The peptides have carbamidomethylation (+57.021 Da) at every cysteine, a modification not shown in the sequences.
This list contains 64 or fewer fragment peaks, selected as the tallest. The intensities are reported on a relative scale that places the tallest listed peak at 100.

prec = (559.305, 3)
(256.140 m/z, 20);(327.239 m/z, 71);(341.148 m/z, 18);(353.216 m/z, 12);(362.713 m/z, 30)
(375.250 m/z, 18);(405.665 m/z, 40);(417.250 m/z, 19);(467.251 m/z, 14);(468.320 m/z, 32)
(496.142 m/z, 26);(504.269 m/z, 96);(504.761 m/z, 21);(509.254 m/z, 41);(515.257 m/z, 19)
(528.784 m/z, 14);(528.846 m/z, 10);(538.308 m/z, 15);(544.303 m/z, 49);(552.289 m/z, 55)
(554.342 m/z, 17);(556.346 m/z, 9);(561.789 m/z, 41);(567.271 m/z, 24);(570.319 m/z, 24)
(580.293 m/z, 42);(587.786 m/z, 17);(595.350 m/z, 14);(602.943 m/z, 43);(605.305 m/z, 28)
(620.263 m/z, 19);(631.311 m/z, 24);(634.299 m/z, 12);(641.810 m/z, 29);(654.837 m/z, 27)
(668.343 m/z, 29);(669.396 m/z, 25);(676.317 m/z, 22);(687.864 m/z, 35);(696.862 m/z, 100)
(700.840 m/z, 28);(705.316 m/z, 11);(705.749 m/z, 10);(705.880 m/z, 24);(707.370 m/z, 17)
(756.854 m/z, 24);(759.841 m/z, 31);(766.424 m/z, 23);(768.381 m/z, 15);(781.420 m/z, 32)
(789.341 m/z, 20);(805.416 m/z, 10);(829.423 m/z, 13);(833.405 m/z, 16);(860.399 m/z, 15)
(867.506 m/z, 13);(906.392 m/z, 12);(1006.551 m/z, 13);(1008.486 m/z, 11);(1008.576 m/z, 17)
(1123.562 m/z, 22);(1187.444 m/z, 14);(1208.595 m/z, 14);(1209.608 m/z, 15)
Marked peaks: no ion series assigned
Best match: unknown
Neutral mass: 1674.893 Da

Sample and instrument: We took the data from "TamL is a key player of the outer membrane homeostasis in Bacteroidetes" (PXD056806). The material is from Flavobacterium johnsoniae. Experimental condition: medium: CYE medium. Cleaved with trypsin. Measured on timsTOF Pro.